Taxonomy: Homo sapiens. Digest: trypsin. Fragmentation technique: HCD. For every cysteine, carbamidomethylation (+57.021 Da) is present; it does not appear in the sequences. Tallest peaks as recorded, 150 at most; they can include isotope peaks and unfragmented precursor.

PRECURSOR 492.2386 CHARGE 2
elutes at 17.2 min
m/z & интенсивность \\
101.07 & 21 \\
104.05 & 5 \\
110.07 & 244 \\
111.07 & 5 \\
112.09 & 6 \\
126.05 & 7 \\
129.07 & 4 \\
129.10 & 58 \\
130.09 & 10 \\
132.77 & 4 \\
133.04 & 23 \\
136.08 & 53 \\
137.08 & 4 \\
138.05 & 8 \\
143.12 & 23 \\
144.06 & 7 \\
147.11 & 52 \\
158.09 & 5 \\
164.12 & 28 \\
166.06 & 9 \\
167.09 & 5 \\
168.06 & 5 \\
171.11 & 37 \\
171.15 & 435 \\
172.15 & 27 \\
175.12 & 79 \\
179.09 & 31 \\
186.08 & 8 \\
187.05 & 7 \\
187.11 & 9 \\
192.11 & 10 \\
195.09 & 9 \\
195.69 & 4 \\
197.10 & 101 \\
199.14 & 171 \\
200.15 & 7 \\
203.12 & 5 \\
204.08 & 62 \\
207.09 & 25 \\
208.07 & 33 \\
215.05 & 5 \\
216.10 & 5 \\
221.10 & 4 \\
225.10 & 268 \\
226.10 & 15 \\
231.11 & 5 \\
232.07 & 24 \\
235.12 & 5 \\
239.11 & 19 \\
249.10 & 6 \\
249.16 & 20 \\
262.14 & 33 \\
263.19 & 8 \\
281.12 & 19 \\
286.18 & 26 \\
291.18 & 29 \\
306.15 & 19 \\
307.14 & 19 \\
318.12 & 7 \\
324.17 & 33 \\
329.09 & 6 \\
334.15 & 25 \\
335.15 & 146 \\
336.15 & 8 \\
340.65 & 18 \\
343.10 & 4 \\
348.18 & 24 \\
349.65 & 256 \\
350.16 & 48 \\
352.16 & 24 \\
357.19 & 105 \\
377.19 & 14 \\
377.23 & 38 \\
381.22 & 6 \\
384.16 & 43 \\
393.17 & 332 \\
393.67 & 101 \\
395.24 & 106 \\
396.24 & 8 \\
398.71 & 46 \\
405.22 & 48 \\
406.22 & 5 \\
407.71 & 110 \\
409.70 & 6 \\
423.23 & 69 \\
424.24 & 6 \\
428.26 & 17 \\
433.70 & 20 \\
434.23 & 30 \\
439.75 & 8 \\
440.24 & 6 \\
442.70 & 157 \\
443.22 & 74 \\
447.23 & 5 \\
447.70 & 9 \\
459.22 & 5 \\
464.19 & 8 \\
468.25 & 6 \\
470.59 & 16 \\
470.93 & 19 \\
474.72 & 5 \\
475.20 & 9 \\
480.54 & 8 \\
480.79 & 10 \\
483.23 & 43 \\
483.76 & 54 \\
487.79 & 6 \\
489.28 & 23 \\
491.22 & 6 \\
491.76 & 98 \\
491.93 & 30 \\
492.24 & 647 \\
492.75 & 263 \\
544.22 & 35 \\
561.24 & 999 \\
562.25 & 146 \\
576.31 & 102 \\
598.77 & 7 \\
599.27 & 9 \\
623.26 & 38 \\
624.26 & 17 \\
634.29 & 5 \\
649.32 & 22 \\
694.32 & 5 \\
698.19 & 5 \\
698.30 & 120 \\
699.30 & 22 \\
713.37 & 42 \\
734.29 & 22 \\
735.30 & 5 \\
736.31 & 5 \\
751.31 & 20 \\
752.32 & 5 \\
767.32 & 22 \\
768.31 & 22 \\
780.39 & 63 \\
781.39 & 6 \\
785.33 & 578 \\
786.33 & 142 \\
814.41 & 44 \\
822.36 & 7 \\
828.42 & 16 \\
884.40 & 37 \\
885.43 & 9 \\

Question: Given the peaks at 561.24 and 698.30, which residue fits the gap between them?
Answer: Measured gap 137.06 versus residue mass 137.06: a match to histidine (H).

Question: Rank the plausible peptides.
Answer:
  VVSHPECR (confidence 0.99)

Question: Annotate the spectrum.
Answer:
y4	561.24
prec++	492.24
y6	785.33
a2	171.15
y6++	393.17
int SH	225.10
y5++	349.65
imm. H	110.07
b2	199.14
y7++	442.70
y2	335.15
y4 M+1	562.25
y6 M+1	786.33
y5	698.30
a4	395.24
int SH-CO	197.10
y6++ M+1	393.67
y1	175.12
b4	423.23
b4-H2O	405.22
y5++ M+1	350.16
prec-H2O++	483.23
y6-H2O++	384.16
y7	884.40
y4-NH3	544.22
int VSH	324.17
a2 M+1	172.15
b3	286.18
int SH-H2O	207.09
imm. C(cam)	133.04
y6-NH3	768.31
b6	649.32
y5 M+1	699.30
y6-H2O	767.32
y7-H2O++	433.70
int VSH-H2O	306.15
y4++	281.12
y5-H2O++	340.65
int SH M+1	226.10
int VS	187.11
a4 M+1	396.24
y3	464.19
y2 M+1	336.15
y2-NH3	318.12
b2 M+1	200.15
b4 M+1	424.24
imm. R-NH3	112.09
y1-NH3	158.09
imm. H M+1	111.07

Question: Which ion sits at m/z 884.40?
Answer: m/z 884.40 is due to y7, that is, the last 7 residues (VSHPECR), charge 1+.

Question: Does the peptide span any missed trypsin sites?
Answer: Missed sites: 0.

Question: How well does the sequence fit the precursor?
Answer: With a calculated m/z of 492.2400, the error comes to -2.8 ppm.

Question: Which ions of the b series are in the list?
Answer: b2, b3, b4 and b6.